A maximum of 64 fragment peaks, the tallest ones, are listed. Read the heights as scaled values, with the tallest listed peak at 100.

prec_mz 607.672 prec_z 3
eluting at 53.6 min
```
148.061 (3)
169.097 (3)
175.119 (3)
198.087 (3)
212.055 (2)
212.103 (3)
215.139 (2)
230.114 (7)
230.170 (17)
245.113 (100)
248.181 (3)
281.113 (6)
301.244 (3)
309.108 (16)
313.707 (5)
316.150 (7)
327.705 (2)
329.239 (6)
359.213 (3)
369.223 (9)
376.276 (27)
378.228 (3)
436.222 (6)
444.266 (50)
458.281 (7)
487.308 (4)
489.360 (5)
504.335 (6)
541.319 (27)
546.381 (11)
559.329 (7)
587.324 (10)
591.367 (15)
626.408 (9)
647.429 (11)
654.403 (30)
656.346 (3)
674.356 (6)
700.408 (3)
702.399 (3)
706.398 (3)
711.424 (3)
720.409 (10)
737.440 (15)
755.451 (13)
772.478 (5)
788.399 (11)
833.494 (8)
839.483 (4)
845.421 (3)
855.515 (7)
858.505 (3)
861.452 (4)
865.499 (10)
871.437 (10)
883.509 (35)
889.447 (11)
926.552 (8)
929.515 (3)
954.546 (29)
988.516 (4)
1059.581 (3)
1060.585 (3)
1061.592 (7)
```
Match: [TMT6plex]-LDESNTVLESQK[TMT6plex]
Match confidence: 0.99
Mods: a TMT 6/10/11-plex tag on the N-terminus and a TMT 6/10/11-plex tag on K12
Theoretical neutral mass: 1819.9933 Da
Protein: Restin homolog (CLIP-190, Q9VJE5)
Protein's organism: Drosophila melanogaster
Neutral mass: 1819.994 Da
Order not shown by the fragments: L1-D2
Identified fragments: 230.170 intact tag, 376.276 y1, 458.281 b2, 487.308 y2-NH3, 504.335 y2, 559.329 a3, 587.324 b3, 591.367 y3, 656.346 b4-H2O, 674.356 b4, 702.399 y4-H2O, 720.409 y4, 788.399 b5, 833.494 y5, 861.452 a6, 871.437 b6-H2O, 889.447 b6, 988.516 b7

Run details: Sample organism: Drosophila melanogaster. The protease here was trypsin. The spectra come from Orbitrap Fusion, and fragmentation was by HCD.